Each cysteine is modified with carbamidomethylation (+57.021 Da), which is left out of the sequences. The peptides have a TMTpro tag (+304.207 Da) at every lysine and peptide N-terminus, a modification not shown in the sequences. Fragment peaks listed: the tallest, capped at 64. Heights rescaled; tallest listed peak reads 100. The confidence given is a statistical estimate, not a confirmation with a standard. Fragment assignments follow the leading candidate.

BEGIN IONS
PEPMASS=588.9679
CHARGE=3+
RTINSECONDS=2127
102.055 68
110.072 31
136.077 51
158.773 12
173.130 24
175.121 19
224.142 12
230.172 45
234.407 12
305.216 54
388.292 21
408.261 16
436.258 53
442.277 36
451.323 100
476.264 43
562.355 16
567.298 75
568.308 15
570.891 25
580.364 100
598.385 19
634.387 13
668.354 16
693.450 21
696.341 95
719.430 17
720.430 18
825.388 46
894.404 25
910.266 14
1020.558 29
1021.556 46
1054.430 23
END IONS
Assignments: {"y(1)": 451.323, "y(2)": 580.364, "b(3)": 696.341, "b(2)": 567.298, "imm(E)": 102.055, "intact tag": 305.216, "b(1)": 436.258, "b(4)": 825.388, "b(6)-H2O": 1054.430, "y(3)": 693.450, "a(3)": 668.354, "y(2)-H2O": 562.355, "a(1)": 408.261}
What it could be:
1. MMEECSLEK, very high, 99%
Calculated monoisotopic mass: 1763.8753 Da
Mass error: +3.7 ppm
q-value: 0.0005
Protein match: Voltage-dependent R-type calcium channel subunit alpha-1E (Cacna1e, Q61290)
Organism: Mus musculus
Precursor neutral mass: 1763.882 Da

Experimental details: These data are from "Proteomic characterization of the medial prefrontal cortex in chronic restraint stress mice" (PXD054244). Taxon: Mus musculus. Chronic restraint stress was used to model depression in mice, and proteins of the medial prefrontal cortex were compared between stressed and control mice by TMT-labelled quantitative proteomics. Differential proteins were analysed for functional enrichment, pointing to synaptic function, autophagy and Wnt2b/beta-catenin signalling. The sample: material: medial prefrontal cortex. Digestion protease: trypsin. The experiment used Orbitrap Fusion Lumos as its mass spectrometer.